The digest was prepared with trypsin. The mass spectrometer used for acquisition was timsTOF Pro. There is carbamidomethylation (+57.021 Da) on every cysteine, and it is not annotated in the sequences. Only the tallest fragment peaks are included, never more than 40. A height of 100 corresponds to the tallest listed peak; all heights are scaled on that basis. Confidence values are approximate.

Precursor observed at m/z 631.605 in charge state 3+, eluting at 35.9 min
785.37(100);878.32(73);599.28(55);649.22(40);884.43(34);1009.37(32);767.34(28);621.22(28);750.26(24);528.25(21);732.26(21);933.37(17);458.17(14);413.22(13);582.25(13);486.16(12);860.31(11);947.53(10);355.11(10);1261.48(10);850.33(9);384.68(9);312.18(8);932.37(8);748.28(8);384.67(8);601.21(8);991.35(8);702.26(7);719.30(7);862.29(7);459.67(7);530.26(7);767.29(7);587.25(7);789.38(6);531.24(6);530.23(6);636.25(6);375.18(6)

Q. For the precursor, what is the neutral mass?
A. The neutral mass is 1891.793 Da, from (m/z − 1.00728) × 3.

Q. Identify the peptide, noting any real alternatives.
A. MCGHYTQMVWADTHR
Match confidence: 0.99
Could also be: -

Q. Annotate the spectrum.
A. 312.18 y2+, 413.22 y3+, 528.25 y4+, 599.28 y5+, 785.37 y6+, 884.43 y7+, 486.16 b4+, 649.22 b5+, 750.26 b6+, 878.32 b7+, 1009.37 b8+, 732.26 b6-H2O+, 860.31 b7-H2O+, 991.35 b8-H2O+, 621.22 a5+, 850.33 a7+, 355.11 CGH internal, 530.23 HYTQ internal

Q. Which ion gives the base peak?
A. At m/z 785.37: y6+, corresponding to the last 6 residues (WADTHR), charge 1+.

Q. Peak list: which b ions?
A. b4, b5, b6, b7 and b8.

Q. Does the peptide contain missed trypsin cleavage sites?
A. None.